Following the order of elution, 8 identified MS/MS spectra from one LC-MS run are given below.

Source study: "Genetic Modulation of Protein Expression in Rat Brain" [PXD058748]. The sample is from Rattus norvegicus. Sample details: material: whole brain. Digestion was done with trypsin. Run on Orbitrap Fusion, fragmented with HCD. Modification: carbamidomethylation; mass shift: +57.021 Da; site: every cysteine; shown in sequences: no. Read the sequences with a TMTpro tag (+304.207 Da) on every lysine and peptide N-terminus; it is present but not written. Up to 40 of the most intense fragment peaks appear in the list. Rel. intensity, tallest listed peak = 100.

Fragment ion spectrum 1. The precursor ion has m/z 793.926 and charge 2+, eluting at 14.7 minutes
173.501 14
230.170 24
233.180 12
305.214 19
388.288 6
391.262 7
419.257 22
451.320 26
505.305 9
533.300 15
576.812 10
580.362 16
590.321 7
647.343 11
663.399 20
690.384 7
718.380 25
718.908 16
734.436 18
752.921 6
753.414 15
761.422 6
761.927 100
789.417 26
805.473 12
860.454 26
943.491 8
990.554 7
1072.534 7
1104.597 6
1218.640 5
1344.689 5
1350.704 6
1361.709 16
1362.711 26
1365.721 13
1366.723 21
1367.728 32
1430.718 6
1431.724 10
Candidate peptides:
1. NNGGAAAM(ox)EK | secure
Peaks accounted for: 761.927 parent-CH4SO 2+ | 860.454 b7 | 789.417 b6 | 451.320 y1 | 718.380 b5 | 419.257 b1 | 663.399 y3-CH4SO | 305.214 intact tag | 734.436 y4-CH4SO | 580.362 y2 | 533.300 b2 | 805.473 y5-CH4SO | 647.343 b4 | 505.305 a2 | 943.491 b8-CH4SO | 590.321 b3 | 391.262 a1 | 690.384 a5 | 1072.534 b9-CH4SO | 990.554 y8-CH4SO | 1104.597 y9-CH4SO | 761.422 a6

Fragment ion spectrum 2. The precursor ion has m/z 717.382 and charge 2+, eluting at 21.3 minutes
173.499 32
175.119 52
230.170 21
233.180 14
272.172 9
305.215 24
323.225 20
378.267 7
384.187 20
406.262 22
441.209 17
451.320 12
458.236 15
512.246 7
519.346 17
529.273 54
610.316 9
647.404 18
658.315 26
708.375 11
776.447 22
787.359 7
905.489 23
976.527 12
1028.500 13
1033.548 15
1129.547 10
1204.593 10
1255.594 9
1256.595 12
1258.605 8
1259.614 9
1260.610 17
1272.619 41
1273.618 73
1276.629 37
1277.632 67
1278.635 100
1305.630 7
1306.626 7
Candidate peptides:
1. TLQEEAGPER | secure
Peaks accounted for: 529.273 y5 | 175.119 y1 | 658.315 y6 | 305.215 intact tag | 905.489 b5 | 406.262 b1 | 776.447 b4 | 384.187 y3-NH3 | 647.404 b3 | 519.346 b2 | 441.209 y4-NH3 | 458.236 y4 | 1033.548 b7 | 1028.500 y9 | 976.527 b6 | 708.375 parent-H2O 2+ | 512.246 y5-NH3 | 378.267 a1 | 787.359 y7

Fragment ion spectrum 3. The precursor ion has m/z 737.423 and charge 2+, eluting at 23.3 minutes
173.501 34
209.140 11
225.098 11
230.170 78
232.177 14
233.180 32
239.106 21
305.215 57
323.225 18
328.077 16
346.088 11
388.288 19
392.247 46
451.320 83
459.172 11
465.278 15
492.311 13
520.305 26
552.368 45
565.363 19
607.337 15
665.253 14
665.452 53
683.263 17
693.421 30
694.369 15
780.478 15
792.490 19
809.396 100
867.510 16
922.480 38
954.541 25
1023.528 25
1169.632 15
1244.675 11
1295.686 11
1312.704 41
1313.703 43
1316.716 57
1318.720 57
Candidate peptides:
1. SQSSDLTK | secure
Peaks accounted for: 809.396 b5 | 451.320 y1 | 305.215 intact tag | 665.452 y3 | 392.247 b1 | 552.368 y2 | 922.480 b6 | 520.305 b2 | 1023.528 b7 | 954.541 y6 | 867.510 y5 | 607.337 b3 | 694.369 b4 | 780.478 y4 | 492.311 a2

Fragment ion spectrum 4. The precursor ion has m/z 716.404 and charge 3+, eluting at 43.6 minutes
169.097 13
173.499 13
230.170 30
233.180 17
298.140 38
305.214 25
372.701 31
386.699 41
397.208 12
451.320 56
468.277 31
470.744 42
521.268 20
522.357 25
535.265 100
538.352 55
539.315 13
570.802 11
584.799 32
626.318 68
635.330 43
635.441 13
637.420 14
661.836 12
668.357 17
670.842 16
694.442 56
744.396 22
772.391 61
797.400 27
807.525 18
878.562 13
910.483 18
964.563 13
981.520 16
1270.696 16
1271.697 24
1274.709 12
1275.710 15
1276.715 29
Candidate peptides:
1. DNTHPAEVTALGVSK | secure
Peaks accounted for: 535.265 b7 2+ | 626.318 b9-H2O 2+ | 772.391 b4 | 694.442 y4 | 451.320 y1 | 538.352 y2 | 635.330 b3 | 470.744 b6 2+ | 386.699 b4 2+ | 298.140 int PAE | 584.799 b8 2+ | 305.214 intact tag | 744.396 a4 | 807.525 y5 | 670.842 b10 2+ | 637.420 y3 | 169.097 int PA | 878.562 y6 | 661.836 b10-H2O 2+ | 397.208 int PAEV

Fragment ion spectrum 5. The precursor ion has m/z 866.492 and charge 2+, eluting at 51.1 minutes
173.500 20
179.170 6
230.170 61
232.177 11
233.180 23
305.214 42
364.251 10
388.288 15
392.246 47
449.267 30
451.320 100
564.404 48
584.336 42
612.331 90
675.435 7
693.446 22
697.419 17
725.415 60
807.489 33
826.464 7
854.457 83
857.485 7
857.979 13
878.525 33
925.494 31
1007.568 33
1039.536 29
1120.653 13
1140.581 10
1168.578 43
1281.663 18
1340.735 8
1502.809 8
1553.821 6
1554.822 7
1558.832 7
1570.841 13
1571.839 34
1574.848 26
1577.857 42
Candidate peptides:
1. SGYIEANELK | secure
Peaks accounted for: 451.320 y1 | 612.331 b3 | 854.457 b5 | 725.415 b4 | 564.404 y2 | 392.246 b1 | 1168.578 b8 | 305.214 intact tag | 584.336 a3 | 807.489 y4 | 878.525 y5 | 1007.568 y6 | 925.494 b6 | 449.267 b2 | 1039.536 b7 | 693.446 y3 | 1281.663 b9 | 697.419 a4 | 1120.653 y7 | 857.979 parent-NH3 2+ | 364.251 a1 | 1140.581 a8 | 1340.735 y9 | 675.435 y3-H2O | 857.485 parent-H2O 2+ | 826.464 a5

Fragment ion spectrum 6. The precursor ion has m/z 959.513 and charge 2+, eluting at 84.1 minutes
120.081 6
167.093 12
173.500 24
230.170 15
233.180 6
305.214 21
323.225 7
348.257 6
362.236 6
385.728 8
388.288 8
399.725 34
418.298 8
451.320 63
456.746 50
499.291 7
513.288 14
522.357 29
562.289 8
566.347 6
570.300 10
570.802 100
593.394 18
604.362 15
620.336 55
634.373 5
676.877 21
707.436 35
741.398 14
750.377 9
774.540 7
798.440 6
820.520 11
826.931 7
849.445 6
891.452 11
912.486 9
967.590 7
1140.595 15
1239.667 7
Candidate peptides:
1. GMGEAVQEFVDK | probable
Peaks accounted for: 451.320 y1 | 305.214 intact tag | 750.377 b5 | 362.236 b1 | 566.347 y2 | 849.445 b6 | 120.081 imm. F

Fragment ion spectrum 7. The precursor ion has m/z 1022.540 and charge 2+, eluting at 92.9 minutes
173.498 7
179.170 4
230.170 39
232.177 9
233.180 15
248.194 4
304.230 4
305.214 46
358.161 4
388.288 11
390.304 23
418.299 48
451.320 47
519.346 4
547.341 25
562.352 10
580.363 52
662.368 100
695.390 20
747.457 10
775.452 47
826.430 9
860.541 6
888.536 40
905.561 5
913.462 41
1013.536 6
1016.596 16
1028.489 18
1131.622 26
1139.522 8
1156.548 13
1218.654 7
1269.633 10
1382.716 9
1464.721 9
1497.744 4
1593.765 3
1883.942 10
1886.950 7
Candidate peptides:
1. LEDLLQDSMDEK | secure
Peaks accounted for: 662.368 b3 | 580.363 y2 | 418.299 b1 | 775.452 b4 | 451.320 y1 | 305.214 intact tag | 913.462 y5 | 888.536 b5 | 1131.622 b7 | 547.341 b2 | 390.304 a1 | 695.390 y3 | 1028.489 y6 | 1016.596 b6 | 1156.548 y7 | 1269.633 y8 | 562.352 y2-H2O | 747.457 a4 | 1464.721 b10 | 826.430 y4 | 1382.716 y9 | 1139.522 y7-NH3 | 1218.654 b8 | 1013.536 parent-H2O 2+ | 860.541 a5 | 358.161 int EDL | 1497.744 y10 | 519.346 a2 | 1593.765 b11

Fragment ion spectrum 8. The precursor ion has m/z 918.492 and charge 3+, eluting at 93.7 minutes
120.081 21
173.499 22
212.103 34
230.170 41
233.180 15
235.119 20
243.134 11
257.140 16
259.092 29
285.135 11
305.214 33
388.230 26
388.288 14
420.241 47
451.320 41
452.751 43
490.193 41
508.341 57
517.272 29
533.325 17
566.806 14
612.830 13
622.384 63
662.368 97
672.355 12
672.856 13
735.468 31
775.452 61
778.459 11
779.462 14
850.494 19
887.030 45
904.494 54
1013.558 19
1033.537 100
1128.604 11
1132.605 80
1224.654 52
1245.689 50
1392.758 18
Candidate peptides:
1. DLEIEEVLFHPNYDINGK | secure
Peaks accounted for: 1033.537 b6 | 662.368 b3 | 1132.605 b7 | 622.384 y3 | 775.452 b4 | 508.341 y2 | 904.494 b5 | 1224.654 y8 | 1245.689 b8 | 420.241 b1 | 490.193 int PNYD | 451.320 y1 | 212.103 int PN | 305.214 intact tag | 735.468 y4 | 259.092 int EE | 120.081 imm. F | 235.119 int HP | 1013.558 y6 | 850.494 y5 | 1392.758 b9 | 533.325 b2 | 257.140 int FH-CO | 612.830 y8 2+ | 672.856 y9-H2O 2+ isotope | 672.355 y9-H2O 2+ | 285.135 int FH | 243.134 int LE